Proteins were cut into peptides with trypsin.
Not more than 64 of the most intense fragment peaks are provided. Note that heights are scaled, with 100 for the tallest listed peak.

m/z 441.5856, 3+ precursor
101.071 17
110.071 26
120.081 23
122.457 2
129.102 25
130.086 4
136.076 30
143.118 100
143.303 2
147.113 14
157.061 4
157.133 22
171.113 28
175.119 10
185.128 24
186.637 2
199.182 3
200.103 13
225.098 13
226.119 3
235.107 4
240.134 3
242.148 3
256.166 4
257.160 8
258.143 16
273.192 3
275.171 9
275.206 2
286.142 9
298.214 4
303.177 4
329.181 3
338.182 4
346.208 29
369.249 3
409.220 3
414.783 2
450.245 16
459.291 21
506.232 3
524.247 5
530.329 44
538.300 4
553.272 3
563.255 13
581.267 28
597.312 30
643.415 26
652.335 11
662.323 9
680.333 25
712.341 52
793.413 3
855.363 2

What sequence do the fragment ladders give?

The uncharged mass of the precursor at m/z 441.5856 (3+) is 1321.735 Da.

The y ladder begins at 19.018 (water plus a proton) and is read from the C-terminus:
y1 147.113: +128.095 = K
y2 275.171: +128.058 = Q
y3 346.208: +71.037 = A
y4 459.291: +113.083 = L/I
y5 530.329: +71.038 = A
y6 643.415: +113.086 = L/I
How far from the last y ion to MH+? 679.33 = a gap, not read here

b-ion series, N-terminus onward, starting at 1.007 (a proton):
b2 225.098: +224.091 = possibly H + S
b3 338.182: +113.084 = L/I
b4 409.220: +71.038 = A
b5 524.247: +115.027 = D
b6 581.267: +57.020 = G
b7 680.333: +99.066 = V
b8 793.413: +113.080 = L/I

That gives {224.091}LADGVLALAQK; these steps do not settle the rest. L = Leu or Ile.

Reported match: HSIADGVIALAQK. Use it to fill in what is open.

Gap 224.091 -> HS (224.091)
Whole peptide: calculated 1321.735 Da, measured 1321.735.

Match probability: 99%
Peaks accounted for: 147.113 y1 | 275.171 y2 | 346.208 y3 | 459.291 y4 | 530.329 y5 | 643.415 y6 | 225.098 b2 | 338.182 b3 | 409.220 b4 | 524.247 b5 | 581.267 b6 | 680.333 b7 | 793.413 b8 | 129.102 y1-H2O | 130.086 y1-NH3 | 257.160 y2-H2O | 258.143 y2-NH3 | 329.181 y3-NH3 | 506.232 b5-H2O | 563.255 b6-H2O | 662.323 b7-H2O | 553.272 a6 | 256.166 int ALA | 298.214 int IAL | 369.249 int IALA | 101.071 imm. Q | 110.071 imm. H